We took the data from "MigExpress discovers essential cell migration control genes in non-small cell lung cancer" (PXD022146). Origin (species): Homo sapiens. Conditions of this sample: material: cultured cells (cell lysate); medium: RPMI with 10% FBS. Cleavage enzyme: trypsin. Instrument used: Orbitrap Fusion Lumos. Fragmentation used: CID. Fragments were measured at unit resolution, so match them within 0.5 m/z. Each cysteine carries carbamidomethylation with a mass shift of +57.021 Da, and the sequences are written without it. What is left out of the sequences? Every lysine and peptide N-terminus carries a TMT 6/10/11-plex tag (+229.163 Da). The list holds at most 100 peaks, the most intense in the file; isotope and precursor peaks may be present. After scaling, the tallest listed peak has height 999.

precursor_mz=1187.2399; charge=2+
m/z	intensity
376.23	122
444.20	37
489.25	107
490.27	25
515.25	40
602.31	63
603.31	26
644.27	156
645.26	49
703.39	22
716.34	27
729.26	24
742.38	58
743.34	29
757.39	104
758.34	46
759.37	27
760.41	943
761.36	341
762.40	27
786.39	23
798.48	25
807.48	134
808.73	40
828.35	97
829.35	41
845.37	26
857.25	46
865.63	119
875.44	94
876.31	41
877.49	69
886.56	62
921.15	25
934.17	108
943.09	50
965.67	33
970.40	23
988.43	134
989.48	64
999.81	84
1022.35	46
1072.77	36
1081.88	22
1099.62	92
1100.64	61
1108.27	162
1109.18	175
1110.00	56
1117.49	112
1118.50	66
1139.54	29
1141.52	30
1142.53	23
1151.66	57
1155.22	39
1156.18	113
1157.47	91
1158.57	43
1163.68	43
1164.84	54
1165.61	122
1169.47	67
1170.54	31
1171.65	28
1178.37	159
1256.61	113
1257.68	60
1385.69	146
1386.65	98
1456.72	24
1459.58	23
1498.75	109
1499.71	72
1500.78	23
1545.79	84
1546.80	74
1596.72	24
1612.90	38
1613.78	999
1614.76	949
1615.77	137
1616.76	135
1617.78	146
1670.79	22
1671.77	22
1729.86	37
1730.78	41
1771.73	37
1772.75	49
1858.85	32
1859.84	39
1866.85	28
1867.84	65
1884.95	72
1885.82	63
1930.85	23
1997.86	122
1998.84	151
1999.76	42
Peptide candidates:
- TLAEIAKAELDGTILK [0.99]
PTMs: only the fixed ones
Molecular formula: C99[13C]12H192N21[15N]3O31
Monoisotopic mass: 2372.4499 Da
Precursor error: +6.5 ppm
Share of listed intensity explained: 69%
Bonds covered: 13 of 15
Species: Homo sapiens
Explained peaks:
376.23 → y1
444.20 → b2
489.25 → y2
490.27 → y2 M+1
515.25 → b3
602.31 → y3
603.31 → y3 M+1
644.27 → b4
645.26 → b4 M+1
703.39 → y4
729.26 → a5
742.38 → y5-H2O
757.39 → b5
758.34 → b5 M+1
760.41 → y5
761.36 → y5 M+1
807.48 → b11(2+)
828.35 → b6
829.35 → b6 M+1
865.63 → y12(2+)
875.44 → y6
876.31 → y6 M+1
970.40 → y7-H2O
988.43 → y7
989.48 → y7 M+1
1117.49 → y8
1118.50 → y8 M+1
1157.47 → a7
1178.37 → precursor-H2O(2+)
1256.61 → b8
1257.68 → b8 M+1
1385.69 → b9
1386.65 → b9 M+1
1498.75 → b10
1499.71 → b10 M+1
1545.79 → y10
1546.80 → y10 M+1
1596.72 → b11-NH3
1613.78 → b11
1614.76 → b11 M+1
1670.79 → b12
1671.77 → b12 M+1
1729.86 → y12
1730.78 → y12 M+1
1771.73 → b13
1772.75 → b13 M+1
1866.85 → b14-H2O
1867.84 → b14-NH3
1884.95 → b14
1885.82 → b14 M+1